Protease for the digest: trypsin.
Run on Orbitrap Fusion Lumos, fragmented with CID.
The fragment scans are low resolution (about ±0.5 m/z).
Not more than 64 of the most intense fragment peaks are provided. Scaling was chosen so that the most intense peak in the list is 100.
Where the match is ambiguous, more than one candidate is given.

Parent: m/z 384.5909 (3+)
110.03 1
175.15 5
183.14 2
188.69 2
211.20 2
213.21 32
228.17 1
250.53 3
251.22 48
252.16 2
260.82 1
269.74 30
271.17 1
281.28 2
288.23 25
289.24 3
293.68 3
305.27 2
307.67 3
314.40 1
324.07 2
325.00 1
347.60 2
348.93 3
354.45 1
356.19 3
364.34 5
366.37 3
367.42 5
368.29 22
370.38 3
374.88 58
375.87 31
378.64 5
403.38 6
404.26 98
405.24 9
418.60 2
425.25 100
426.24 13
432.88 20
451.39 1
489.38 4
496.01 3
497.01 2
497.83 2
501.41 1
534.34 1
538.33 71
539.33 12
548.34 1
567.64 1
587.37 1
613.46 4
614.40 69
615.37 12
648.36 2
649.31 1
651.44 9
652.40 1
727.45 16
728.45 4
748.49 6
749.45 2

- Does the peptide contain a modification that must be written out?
  Yes, list a TMTpro tag on the N-terminus.

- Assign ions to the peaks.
  - y1, 175.15
- y2, 288.23
- y3, 425.25
- y3++, 213.21
- y4, 538.33
- y4++, 269.74
- y5, 651.44
- y6, 748.49
- y6++, 374.88
- b1, 404.26
- b2++, 251.22
- b3, 614.40
- b4, 727.45
- b4++, 364.34
- b5++, 432.88
- b6++, 489.38
- b1 M+1, 405.24
- y3 M+1, 426.24
- y4 M+1, 539.33
- b3 M+1, 615.37
- y5 M+1, 652.40
- b4 M+1, 728.45
- y6 M+1, 749.45

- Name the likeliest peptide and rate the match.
  [+304.2071]-VPLLHLR
Match confidence: 99%

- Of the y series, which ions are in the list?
  y1, y2, y3, y4, y5 and y6.

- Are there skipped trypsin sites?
  Count: 0.